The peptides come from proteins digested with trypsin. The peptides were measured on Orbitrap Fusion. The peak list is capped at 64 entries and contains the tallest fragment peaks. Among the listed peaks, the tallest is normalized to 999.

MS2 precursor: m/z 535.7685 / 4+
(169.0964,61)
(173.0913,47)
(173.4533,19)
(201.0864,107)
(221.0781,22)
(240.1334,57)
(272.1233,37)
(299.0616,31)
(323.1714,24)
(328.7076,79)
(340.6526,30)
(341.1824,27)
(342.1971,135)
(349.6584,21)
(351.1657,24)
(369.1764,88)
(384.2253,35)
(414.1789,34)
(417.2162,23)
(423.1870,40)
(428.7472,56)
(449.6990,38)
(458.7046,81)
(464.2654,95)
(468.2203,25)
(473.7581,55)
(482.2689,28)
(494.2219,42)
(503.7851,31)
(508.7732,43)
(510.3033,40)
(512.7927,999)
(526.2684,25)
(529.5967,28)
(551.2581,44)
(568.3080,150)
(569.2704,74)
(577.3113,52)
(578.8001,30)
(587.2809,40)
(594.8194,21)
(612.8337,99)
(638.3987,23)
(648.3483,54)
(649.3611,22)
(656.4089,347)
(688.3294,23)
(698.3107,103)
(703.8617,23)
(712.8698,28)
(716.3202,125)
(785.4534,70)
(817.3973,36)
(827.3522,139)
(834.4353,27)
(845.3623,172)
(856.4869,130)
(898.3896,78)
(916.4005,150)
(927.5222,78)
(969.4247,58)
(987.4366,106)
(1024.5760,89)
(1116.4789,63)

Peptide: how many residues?
It contains 21 residues.

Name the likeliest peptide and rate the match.
EARETEEAAEPAAEPGKGGLK - 99%

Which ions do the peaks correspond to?
| m/z | ion |
|---|---|
| 512.7927 | y11++ |
| 656.4089 | y7 |
| 845.3623 | b7 |
| 568.3080 | y12-H2O++ |
| 916.4005 | b8 |
| 827.3522 | b7-H2O |
| 342.1971 | y11+++ |
| 856.4869 | y9 |
| 716.3202 | b6 |
| 201.0864 | b2 |
| 987.4366 | b9 |
| 698.3107 | b6-H2O |
| 612.8337 | y13++ |
| 464.2654 | y10++ |
| 1024.5760 | y11 |
| 369.1764 | internal-AAEP |
| 458.7046 | b8++ |
| 328.7076 | y7++ |
| 898.3896 | b8-H2O |
| 927.5222 | y10 |
| 569.2704 | b5-H2O |
| 785.4534 | y8 |
| 1116.4789 | b10 |
| 169.0964 | internal-PA |
| 969.4247 | b9-H2O |
| 240.1334 | internal-PAA |
| 428.7472 | y9++ |
| 648.3483 | y14++ |
| 577.3113 | y12++ |
| 173.0913 | a2 |
| 494.2219 | b9++ |
| 510.3033 | internal-PGKGGL |
| 587.2809 | b5 |
| 423.1870 | b7++ |
| 449.6990 | b8-H2O++ |
| 272.1233 | internal-EAA |
| 384.2253 | y8-H2O++ |
| 414.1789 | b7-H2O++ |
| 503.7851 | y11-H2O++ |
| 712.8698 | y15++ |
| 468.2203 | b4-H2O |
| 703.8617 | y15-H2O++ |
| 688.3294 | a6 |
| 349.6584 | b6-H2O++ |

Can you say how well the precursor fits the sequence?
Using the theoretical m/z of 535.7684, one obtains an error of +0.2 ppm.